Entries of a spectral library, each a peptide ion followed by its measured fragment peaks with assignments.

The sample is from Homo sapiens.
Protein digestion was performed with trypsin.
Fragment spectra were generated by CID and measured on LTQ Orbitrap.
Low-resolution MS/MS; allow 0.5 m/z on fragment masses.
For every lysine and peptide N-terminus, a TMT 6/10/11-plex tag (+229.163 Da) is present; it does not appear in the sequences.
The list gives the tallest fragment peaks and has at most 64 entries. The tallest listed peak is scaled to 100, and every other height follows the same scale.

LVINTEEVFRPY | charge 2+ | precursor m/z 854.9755
279.09/5 y2;
315.19/8 a1;
343.23/24 b1;
403.15/3;
414.26/6 a2;
435.12/4 y3;
442.10/38 b2;
505.34/3;
527.34/3 a3;
532.23/4;
555.34/19 b3;
582.16/8 y4;
669.46/15 b4;
670.61/4 b4 isotope;
681.30/27 y5;
700.23/3;
702.07/12;
706.67/3;
707.53/4;
715.99/100 b10 2+;
751.41/4;
752.41/3;
764.30/4;
765.02/4;
766.56/3;
770.37/7 b5;
773.32/21;
774.17/5;
792.84/8;
810.33/19 y6;
823.03/5;
832.92/10;
837.20/3;
845.76/8 prec-H2O 2+;
846.47/16;
899.46/20 b6;
902.16/3;
939.41/7 y7;
1000.63/3 a7;
1028.63/46 b7;
1029.65/3 b7 isotope;
1040.47/14 y8;
1088.43/3;
1127.60/24 b8;
1128.43/3 b8 isotope;
1137.45/7 y9-NH3;
1154.59/33 y9;
1155.63/6 y9 isotope;
1267.59/48 y10;
1268.52/10 y10 isotope;
1273.76/4;
1274.71/12 b9;
1275.73/4 b9 isotope;
1291.68/4;
1366.72/52 y11;
1367.66/13 y11 isotope;
1413.77/10 b10-NH3;
1430.73/3 b10;
1479.82/9;
1480.76/3;
1550.76/18;
1551.77/27;
1552.76/12;
1554.66/5
Reliability: 0.99